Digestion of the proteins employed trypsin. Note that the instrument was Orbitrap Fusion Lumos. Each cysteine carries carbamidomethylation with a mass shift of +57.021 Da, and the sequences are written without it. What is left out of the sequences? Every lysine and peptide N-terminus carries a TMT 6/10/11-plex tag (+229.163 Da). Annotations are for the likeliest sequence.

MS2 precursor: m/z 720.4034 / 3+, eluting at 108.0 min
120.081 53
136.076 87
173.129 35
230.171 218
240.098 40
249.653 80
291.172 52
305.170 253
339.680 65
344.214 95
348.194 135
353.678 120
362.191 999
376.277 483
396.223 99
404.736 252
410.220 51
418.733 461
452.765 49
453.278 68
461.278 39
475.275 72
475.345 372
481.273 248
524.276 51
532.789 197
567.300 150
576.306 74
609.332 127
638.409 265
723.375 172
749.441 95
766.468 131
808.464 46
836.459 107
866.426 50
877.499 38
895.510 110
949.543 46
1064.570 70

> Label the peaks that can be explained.
376.28 y1, 475.35 y2, 638.41 y3, 766.47 y4, 895.51 y5, 344.21 b1, 481.27 b2, 609.33 b3, 305.17 b3^2, 723.38 b4, 362.19 b4^2, 836.46 b5, 418.73 b5^2, 949.54 b6, 475.28 b6^2, 1064.57 b7, 532.79 b7^2, 576.31 b8^2, 749.44 y4-17, 877.50 y5-18, 353.68 b4-17^2, 410.22 b5-17^2, 524.28 b7-17^2, 567.30 b8-18^2, 453.28 a2, 808.46 a5, 136.08 imm(Y), 230.17 cleaved tag

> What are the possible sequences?
NHQNLLDSLEQYVK [very strong, 99%]

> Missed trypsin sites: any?
No missed cleavages.

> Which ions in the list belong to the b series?
b1, b2, b3, b4, b5, b6, b7 and b8.

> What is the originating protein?
Ubiquitin carboxyl-terminal hydrolase 9X (Usp9x, P70398), residues 1746 to 1759; it is shared, with other genes numbering 1.